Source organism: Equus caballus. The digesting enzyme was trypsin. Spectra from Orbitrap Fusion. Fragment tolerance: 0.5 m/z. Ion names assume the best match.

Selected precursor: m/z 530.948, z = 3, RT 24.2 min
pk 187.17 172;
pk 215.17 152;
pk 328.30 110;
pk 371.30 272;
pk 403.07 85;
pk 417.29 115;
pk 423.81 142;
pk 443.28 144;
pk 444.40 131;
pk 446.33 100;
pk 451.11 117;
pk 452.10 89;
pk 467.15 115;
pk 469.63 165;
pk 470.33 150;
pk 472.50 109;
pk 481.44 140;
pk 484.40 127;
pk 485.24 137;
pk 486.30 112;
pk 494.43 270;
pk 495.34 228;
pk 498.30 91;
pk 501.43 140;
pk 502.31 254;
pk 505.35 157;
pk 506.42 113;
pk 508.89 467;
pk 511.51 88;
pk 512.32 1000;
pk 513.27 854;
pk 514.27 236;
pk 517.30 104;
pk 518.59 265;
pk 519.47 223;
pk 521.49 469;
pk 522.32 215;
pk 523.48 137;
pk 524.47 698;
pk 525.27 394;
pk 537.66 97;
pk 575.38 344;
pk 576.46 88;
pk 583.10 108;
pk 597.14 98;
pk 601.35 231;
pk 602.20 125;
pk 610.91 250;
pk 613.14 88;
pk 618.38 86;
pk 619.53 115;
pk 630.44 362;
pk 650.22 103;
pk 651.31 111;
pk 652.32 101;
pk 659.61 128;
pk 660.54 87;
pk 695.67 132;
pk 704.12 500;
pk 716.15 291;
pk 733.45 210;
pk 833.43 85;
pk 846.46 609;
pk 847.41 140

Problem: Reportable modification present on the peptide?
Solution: Yes, this peptide carries oxidation on M3.

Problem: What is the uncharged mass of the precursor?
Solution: By the relation M = (m/z − 1.00728) × 3, M is 1589.822 Da.

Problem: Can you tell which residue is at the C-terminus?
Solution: R, that is, arginine.

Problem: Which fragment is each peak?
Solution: y(3) = 371.30, y(7)++ = 417.29, b(4) = 446.33, y(8)++ = 481.44, b(9)++ = 508.89, b(5) = 517.30, b(10)++ or y(9)++ = 537.66, y(5) = 575.38, y(5) 13C = 576.46, b(11)++ = 610.91, b(6) or y(11)++ = 630.44, b(12)++ = 659.61, y(12)++ = 704.12, y(7) = 833.43

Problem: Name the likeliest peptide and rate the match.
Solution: ALM[+15.9949]NALKEEGFPVR
Estimated probability: 99%
Lower-ranked matches: none found

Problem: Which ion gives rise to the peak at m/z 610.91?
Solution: m/z 610.91 is assigned as b(11)++, that is, the first 11 residues (ALMNALKEEGF), charge 2+.

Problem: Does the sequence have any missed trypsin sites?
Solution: Yes, 1: after K7.

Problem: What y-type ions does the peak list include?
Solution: y3, y5, y7, y8 and y12.

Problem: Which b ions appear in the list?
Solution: b4, b5, b9, b11 and b12.